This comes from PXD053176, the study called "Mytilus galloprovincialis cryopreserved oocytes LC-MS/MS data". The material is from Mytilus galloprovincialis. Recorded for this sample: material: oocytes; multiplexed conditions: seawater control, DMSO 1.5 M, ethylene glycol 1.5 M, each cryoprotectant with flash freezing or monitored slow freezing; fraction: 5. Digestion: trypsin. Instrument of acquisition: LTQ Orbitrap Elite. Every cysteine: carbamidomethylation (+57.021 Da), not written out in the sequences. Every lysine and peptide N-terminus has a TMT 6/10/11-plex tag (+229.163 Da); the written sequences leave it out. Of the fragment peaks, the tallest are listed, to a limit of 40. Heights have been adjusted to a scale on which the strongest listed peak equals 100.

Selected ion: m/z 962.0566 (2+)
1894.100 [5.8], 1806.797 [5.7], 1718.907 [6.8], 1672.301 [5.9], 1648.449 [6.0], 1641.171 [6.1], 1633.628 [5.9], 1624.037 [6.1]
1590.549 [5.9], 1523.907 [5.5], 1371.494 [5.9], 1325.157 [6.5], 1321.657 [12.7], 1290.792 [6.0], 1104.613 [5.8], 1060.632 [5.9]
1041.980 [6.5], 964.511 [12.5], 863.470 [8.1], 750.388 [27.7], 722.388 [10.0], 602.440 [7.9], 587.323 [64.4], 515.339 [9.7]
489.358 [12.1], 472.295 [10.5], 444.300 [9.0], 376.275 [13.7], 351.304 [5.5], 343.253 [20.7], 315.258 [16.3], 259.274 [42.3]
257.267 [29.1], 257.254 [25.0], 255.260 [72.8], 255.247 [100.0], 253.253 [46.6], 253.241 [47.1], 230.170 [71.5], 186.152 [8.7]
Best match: LEDYLTIEDLLK
Assignment confidence: 0.99
Could also be: -
Formula: C83[13C]8H149N15[15N]2O27
Precursor error: -1.6 ppm
Share of listed intensity explained: 39%
Cleavages seen: 9 of 11
Stretches of unproven order: I7-D9
Assignments:
| m/z | ion |
|---|---|
| 376.275 | y1 |
| 489.358 | y2 |
| 602.440 | y3 |
| 1060.632 | y7 |
| 343.253 | b1 |
| 472.295 | b2 |
| 587.323 | b3 |
| 750.388 | b4 |
| 863.470 | b5 |
| 964.511 | b6 |
| 1321.657 | b9 |
| 315.258 | a1 |
| 444.300 | a2 |
| 722.388 | a4 |
| 230.170 | intact tag |